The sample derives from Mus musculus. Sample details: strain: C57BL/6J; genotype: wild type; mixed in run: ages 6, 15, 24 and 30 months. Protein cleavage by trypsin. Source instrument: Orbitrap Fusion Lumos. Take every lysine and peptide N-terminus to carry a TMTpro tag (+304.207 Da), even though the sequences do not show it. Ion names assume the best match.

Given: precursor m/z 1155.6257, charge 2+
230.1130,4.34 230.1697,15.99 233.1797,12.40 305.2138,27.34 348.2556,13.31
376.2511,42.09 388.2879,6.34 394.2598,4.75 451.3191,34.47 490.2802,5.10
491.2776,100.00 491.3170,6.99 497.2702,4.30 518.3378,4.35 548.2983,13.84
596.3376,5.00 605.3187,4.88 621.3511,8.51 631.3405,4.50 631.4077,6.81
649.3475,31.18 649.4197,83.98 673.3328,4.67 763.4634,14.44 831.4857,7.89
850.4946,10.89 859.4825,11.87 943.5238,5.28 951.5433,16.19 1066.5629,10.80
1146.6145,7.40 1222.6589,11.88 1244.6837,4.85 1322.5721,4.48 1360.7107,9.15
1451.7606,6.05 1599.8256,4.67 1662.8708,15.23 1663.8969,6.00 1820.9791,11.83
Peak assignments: 451.3191 -> y1 +K, 649.4197 -> y3 +PT, 763.4634 -> y4 +N, 850.4946 -> y5 +S, 951.5433 -> y6 +T, 1066.5629 -> y7 +D, 1222.6589 -> y9 +GV, 1451.7606 -> y11 +TQ, 376.2511 -> b1 +A, 491.2776 -> b2 +N[Deamidated], 548.2983 -> b3 +G, 649.3475 -> b4 +T, 859.4825 -> b6 +PI, 1244.6837 -> b10, 631.4077 -> y3-H2O, 631.3405 -> b4-H2O, 348.2556 -> a1, 621.3511 -> a4, 831.4857 -> a6, 1146.6145 -> p-H2O²⁺, 230.1130 -> TQ internal, 497.2702 -> PITQG internal, 596.3376 -> PITQGV internal, 305.2138 -> intact tag
Ranked matches:
* AN[Deamidated]GTPITQGVDTSNPTK (near certain)
Modifications: deamidation on N2
Chemical formula: C86[13C]14H166N22[15N]4O35
Backbone bonds with an ion: 12 of 16
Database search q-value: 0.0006
Precursor neutral mass: 2309.237 Da